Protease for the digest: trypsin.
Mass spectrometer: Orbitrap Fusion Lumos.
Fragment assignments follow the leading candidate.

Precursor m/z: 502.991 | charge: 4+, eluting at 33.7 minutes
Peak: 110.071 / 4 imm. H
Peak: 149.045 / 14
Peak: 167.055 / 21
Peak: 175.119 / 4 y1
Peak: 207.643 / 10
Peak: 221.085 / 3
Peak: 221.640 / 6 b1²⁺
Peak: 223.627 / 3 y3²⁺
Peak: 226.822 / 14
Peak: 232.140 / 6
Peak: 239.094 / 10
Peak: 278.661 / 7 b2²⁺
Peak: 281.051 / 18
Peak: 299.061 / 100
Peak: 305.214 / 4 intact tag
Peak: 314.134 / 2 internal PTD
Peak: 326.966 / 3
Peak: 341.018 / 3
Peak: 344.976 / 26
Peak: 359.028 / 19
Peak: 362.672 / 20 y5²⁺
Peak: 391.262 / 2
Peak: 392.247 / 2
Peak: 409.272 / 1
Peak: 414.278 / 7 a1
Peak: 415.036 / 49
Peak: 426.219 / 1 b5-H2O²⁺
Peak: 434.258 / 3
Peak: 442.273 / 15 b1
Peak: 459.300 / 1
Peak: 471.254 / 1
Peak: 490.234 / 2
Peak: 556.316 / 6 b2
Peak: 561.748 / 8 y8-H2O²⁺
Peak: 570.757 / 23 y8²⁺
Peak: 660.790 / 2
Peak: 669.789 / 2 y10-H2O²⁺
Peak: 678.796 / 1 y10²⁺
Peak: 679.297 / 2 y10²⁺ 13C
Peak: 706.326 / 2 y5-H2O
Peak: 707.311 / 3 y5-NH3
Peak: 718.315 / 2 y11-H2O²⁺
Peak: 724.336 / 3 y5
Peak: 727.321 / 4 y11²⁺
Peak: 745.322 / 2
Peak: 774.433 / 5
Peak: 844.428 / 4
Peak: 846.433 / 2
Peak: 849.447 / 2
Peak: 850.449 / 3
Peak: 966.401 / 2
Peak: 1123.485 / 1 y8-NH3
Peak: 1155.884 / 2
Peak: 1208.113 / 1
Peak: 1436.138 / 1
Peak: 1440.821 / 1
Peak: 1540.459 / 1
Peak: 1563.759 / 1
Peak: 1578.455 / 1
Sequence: [+304.2071]-HNPTDPTW[+31.9898]YDRDR, probability 0.85
Elemental formula: C80[13C]7H126N24[15N]2O29
Calculated mass: 2007.9360 Da
Matched intensity: 28%
Backbone bonds with an ion: 7 of 12